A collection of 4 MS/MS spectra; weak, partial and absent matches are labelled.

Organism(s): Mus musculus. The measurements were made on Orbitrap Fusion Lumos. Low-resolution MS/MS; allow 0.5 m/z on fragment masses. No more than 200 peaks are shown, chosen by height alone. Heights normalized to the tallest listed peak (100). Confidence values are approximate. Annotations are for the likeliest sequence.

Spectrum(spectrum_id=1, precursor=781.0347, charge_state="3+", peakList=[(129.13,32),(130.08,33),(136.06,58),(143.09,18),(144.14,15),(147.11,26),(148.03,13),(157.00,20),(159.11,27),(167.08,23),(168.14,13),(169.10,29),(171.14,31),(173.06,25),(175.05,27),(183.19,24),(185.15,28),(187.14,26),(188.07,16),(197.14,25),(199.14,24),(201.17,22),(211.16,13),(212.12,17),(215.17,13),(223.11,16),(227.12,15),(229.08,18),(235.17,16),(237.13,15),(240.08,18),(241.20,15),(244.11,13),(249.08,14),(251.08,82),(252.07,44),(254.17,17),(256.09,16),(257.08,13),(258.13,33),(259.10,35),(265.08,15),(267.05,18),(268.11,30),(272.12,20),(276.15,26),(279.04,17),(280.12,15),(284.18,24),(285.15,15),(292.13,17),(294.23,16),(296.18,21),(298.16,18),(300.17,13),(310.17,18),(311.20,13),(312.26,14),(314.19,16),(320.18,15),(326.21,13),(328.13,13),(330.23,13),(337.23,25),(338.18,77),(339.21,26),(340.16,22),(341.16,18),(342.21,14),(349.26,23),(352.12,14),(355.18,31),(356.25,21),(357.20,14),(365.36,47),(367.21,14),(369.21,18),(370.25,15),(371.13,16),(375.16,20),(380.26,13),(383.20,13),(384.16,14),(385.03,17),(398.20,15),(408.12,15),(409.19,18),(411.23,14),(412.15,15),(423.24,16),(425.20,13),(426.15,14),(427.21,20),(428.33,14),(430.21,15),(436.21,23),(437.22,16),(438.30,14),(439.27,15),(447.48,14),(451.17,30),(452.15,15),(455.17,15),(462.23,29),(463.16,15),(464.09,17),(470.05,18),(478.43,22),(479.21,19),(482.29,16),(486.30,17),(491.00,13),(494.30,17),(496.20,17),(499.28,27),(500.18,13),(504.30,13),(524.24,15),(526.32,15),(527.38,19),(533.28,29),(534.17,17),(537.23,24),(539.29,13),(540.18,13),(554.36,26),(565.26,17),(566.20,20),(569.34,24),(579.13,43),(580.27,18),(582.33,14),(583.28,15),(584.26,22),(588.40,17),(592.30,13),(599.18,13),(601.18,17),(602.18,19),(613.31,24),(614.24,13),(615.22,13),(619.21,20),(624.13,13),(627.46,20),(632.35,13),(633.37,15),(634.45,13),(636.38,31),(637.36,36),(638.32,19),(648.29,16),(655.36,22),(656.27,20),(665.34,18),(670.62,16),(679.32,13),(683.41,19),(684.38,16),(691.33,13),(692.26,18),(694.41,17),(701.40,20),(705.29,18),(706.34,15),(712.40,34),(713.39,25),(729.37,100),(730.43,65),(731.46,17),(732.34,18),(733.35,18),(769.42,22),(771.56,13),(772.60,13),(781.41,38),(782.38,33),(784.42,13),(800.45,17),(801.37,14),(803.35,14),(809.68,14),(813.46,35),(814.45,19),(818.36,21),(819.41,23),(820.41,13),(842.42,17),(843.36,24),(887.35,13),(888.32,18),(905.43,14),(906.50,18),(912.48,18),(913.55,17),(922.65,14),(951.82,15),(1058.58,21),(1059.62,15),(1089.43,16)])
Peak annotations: no ion series assigned
Likeliest peptide: none found
Neutral mass: 2340.082 Da

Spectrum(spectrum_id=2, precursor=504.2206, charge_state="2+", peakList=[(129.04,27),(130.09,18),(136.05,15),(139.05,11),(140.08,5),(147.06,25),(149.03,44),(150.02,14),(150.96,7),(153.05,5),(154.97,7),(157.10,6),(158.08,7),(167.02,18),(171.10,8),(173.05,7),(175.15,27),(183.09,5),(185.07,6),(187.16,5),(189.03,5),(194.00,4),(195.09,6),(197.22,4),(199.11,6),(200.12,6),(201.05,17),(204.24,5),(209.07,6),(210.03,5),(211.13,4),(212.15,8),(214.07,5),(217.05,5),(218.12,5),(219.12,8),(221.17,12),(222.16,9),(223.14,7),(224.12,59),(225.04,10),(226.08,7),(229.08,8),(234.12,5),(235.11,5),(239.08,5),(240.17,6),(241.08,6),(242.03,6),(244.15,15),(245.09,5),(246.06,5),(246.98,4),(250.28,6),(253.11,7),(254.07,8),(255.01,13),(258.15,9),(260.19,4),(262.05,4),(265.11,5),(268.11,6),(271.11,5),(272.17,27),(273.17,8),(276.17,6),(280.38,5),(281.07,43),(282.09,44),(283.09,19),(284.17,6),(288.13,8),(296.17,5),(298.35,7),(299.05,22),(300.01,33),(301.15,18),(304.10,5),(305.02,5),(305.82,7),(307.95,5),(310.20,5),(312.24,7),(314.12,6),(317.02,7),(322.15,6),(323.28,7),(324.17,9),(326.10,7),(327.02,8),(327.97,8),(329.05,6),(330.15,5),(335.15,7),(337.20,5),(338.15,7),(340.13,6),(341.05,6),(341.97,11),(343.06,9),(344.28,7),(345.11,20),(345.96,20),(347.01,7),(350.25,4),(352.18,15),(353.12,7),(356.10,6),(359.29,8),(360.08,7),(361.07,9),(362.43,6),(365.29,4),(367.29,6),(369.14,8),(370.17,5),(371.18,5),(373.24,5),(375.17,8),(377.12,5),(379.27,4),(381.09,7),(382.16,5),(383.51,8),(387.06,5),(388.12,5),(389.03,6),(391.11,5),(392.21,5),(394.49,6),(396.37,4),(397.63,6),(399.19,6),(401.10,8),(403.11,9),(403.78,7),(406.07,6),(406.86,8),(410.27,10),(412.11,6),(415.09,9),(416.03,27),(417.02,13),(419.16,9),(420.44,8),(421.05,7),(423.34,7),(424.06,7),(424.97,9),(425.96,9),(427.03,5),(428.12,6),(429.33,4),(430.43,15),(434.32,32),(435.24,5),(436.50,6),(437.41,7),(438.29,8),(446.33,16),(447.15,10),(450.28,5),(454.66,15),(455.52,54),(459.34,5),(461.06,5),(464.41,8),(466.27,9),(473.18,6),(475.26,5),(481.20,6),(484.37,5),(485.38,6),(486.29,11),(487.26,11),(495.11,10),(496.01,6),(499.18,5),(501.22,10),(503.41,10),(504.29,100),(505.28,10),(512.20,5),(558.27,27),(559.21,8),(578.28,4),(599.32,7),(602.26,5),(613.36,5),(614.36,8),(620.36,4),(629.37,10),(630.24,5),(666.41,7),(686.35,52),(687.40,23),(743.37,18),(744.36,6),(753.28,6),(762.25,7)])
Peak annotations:
175.15  y1
272.17  y2
501.22  y5
558.27  y6
629.37  y7
686.35  y8
743.37  y9
265.11  b2
322.15  b3
578.28  b7
167.02  b2-H3PO4
224.12  b3-H3PO4
304.10  b3-H2O
281.07  b4-H3PO4
361.07  b4-H2O
352.18  b5-H3PO4
455.52  p-H3PO4 2+
559.21  y6 13C
630.24  y7 13C
687.40  y8 13C
744.36  y9 13C
Likeliest peptide: S(+79.97)PGGAGASAPR, very strong, 99%
Mass error: +3.3 ppm
Source protein: Tripartite motif-containing protein 67 (Trim67, Q505D9)
Location: 275-285
Neutral mass: 1006.427 Da

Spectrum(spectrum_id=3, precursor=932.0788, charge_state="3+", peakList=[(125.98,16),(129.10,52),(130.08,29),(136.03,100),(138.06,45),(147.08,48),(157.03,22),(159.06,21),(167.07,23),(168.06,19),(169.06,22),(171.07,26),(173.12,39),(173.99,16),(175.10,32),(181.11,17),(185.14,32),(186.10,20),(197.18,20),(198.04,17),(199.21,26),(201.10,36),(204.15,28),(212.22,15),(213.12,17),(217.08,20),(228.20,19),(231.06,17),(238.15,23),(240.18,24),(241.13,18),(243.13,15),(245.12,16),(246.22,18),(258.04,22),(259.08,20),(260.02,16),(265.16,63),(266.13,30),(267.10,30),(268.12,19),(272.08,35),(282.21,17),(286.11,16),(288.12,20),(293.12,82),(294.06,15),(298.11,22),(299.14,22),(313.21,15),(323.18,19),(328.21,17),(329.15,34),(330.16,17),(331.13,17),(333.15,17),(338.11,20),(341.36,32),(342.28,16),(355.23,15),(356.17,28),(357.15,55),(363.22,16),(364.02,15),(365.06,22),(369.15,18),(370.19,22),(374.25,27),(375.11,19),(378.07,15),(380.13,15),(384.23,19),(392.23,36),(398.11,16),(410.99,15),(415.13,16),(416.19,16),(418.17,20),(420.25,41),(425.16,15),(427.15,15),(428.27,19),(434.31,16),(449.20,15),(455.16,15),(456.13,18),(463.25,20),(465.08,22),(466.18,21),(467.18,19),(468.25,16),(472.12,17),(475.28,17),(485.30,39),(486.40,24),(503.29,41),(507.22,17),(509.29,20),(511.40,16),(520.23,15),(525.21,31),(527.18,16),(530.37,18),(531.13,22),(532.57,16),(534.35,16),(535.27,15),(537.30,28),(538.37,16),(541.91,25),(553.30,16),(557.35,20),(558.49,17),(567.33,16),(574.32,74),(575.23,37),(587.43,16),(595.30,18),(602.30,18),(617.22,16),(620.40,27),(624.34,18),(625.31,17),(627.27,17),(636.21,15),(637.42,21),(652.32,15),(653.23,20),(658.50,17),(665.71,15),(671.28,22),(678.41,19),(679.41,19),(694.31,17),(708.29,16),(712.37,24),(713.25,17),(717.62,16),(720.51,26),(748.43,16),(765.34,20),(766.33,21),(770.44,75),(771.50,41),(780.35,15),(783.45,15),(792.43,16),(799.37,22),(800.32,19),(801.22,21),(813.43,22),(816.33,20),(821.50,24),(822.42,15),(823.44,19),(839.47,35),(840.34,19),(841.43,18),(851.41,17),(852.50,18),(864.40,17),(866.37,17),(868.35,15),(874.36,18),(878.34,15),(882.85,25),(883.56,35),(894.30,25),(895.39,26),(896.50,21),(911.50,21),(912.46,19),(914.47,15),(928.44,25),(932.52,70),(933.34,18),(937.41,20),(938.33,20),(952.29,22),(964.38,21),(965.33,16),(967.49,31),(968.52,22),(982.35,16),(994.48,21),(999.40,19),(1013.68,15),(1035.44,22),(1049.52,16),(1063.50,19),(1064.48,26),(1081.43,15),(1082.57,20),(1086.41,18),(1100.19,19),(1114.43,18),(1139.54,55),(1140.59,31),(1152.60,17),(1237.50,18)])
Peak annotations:
147.08  y1
246.22  y2
374.25  y3
503.29  y4
574.32  y5
770.44  y7
937.41  y8
1237.50  y12
783.45  y16 2+
293.12  b2
392.23  b3
463.25  b4
534.35  b5
799.37  b7
928.44  b8
999.40  b9
1114.43  b10
129.10  y1-H2O
228.20  y2-H2O
839.47  y8-H3PO4
967.49  y10-H3PO4
1082.57  y11-H3PO4
1139.54  y12-H3PO4
265.16  a2
136.03  Imm-Y
575.23  y5 13C
771.50  y7 13C
840.34  y8-H3PO4 13C
968.52  y10-H3PO4 13C
1140.59  y12-H3PO4 13C
Likeliest peptide: YEVAAQHEADDGSALGDGAS(+79.97)PVAEQVK, very strong, 99%
Mass error: +0.5 ppm
Source protein: Y+L amino acid transporter 1 (Slc7a7, Q9Z1K8)
Location: 7-33
Neutral mass: 2793.215 Da

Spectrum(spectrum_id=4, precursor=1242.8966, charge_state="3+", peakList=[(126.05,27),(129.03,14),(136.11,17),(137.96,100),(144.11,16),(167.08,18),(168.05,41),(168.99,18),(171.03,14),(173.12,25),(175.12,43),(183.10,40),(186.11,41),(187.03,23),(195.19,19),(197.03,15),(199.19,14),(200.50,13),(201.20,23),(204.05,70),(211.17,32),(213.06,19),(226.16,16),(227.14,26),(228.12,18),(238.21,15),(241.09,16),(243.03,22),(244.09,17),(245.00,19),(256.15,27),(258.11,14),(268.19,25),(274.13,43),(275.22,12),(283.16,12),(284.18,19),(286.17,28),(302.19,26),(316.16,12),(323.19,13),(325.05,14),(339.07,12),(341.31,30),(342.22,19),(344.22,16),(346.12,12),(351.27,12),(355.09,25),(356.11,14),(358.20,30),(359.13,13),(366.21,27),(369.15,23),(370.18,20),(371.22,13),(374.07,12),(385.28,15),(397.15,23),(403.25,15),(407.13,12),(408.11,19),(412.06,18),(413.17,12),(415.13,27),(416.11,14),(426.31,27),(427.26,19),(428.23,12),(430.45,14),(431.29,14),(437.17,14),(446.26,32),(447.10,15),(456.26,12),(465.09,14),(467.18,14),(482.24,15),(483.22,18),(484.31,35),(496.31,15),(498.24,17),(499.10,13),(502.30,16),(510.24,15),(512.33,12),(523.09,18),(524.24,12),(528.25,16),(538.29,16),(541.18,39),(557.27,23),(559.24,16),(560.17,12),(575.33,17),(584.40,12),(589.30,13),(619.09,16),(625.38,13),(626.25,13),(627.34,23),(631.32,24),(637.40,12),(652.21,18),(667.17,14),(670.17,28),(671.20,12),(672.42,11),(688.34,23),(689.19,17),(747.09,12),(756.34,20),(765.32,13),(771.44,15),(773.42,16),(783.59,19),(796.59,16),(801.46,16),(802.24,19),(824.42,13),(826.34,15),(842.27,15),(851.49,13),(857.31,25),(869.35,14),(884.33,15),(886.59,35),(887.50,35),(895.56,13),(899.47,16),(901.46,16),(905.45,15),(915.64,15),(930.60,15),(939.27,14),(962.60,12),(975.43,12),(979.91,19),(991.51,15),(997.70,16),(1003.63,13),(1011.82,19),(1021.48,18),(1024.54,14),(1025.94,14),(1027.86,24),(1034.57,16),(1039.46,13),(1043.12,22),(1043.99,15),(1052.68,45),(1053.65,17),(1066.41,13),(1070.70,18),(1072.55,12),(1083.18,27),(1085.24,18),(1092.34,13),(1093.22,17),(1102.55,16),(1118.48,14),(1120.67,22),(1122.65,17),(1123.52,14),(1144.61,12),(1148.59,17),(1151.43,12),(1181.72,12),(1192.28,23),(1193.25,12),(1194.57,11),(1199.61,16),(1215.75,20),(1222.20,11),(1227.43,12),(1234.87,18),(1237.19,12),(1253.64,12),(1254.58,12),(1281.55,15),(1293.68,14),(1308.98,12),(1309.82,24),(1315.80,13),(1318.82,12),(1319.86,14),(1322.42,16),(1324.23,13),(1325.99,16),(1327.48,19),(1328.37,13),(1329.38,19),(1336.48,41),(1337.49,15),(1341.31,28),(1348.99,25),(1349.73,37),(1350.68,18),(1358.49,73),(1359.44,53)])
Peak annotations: no ion series assigned
Likeliest peptide: not identified
Neutral mass: 3725.668 Da